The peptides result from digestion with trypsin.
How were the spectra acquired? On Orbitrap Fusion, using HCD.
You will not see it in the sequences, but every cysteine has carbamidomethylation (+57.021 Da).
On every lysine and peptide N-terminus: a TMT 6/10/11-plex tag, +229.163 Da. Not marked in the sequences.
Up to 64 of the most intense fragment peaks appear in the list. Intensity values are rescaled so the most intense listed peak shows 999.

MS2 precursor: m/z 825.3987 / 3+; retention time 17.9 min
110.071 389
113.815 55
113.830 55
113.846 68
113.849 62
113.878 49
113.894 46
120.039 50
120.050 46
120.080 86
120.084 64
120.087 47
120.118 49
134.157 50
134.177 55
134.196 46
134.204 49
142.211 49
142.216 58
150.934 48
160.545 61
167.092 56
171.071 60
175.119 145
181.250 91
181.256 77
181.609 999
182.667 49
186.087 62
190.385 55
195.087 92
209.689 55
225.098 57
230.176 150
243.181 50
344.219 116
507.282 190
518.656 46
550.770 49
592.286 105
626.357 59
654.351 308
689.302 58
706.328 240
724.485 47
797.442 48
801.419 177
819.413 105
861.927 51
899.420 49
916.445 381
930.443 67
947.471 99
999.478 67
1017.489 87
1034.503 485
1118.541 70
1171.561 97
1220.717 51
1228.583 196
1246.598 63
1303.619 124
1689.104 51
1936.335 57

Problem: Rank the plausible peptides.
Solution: NYFFDTTQGHSQINGCTVR (confident, 99%)

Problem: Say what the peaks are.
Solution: y1 (175.12), y5 (592.29), y6 (706.33), y7 (819.41), y8 (947.47), y9 (1034.50), y10 (1171.56), y11 (1228.58), b1 (344.22), b2 (507.28), b3 (654.35), b4 (801.42), b5 (916.45), b6 (1017.49), b7 (1118.54), b8 (1246.60), b9 (1303.62), y6-NH3 (689.30), y8-NH3 (930.44), b5-NH3 (899.42), b6-H2O (999.48), a3 (626.36), int GH-CO (167.09), int QG (186.09), int GH (195.09), int HS (225.10), Imm-H (110.07), Imm-F (120.08)

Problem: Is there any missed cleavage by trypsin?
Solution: Zero missed sites.

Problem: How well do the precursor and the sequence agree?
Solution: That is an error of +3.8 ppm, since the calculated m/z is 825.3955.

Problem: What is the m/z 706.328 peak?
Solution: The peak at m/z 706.328 belongs to y6, i.e. the last 6 residues (NGCTVR), charge 1+.